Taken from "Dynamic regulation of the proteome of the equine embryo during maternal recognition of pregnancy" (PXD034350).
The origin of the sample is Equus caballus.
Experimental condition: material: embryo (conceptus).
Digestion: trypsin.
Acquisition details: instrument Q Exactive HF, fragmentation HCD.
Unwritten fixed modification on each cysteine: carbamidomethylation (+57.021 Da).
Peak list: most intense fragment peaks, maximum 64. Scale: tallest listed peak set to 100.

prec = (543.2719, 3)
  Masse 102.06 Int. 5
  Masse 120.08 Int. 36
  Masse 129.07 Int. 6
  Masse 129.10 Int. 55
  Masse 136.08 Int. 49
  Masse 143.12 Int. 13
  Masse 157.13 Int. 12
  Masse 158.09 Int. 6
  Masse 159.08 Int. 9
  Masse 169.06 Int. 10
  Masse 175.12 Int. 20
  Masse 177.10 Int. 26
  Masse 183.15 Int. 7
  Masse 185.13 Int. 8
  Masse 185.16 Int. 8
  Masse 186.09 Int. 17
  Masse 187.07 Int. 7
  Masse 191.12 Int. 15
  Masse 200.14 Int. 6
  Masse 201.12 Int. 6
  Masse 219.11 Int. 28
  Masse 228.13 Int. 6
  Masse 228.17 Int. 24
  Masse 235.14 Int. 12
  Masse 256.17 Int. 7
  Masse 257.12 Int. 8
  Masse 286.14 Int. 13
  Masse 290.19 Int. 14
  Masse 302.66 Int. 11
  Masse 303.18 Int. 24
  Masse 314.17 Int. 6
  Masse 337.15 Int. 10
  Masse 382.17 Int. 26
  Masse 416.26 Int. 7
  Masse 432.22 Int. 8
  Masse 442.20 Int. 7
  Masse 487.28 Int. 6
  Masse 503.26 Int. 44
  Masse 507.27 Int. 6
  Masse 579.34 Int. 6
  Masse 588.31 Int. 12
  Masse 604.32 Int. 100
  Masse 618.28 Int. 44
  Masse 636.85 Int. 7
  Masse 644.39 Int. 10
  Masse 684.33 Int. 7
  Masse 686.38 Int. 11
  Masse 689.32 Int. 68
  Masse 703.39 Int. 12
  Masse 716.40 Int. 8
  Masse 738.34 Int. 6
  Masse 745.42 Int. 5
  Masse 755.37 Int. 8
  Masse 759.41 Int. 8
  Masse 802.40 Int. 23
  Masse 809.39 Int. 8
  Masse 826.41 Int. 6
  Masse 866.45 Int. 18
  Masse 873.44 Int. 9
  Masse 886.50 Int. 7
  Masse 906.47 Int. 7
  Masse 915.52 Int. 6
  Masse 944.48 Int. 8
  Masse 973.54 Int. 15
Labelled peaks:
- y1, 175.12
- y2, 303.18
- y3, 432.22
- y4, 503.26
- y5, 618.28
- y6, 689.32
- y7, 802.40
- y8, 873.44
- y9, 944.48
- b2, 186.09
- b5, 442.20
- b7, 684.33
- b8, 755.37
- b9, 826.41
- b2-NH3, 169.06
- b8-NH3, 738.34
- a2, 158.09
- internal-AAL, 256.17
- internal-NAA, 257.12
- E immonium, 102.06
Match: GQNAALEAAIADAEQR [0.99]
Modifications: none
Chemical formula: C66H110N22O26
Monoisotopic mass: 1626.7962 Da
Precursor mass error: -1.4 ppm
Explained intensity: 33%
Bond coverage: 11 of 15
Species: Equus caballus
Probable second peptide in the scan: FAYVPFGAGR (2+, m/z 542.78): b2 219.11, b3 382.17, y5 507.27, y6 604.32, y7 703.39, y8 866.45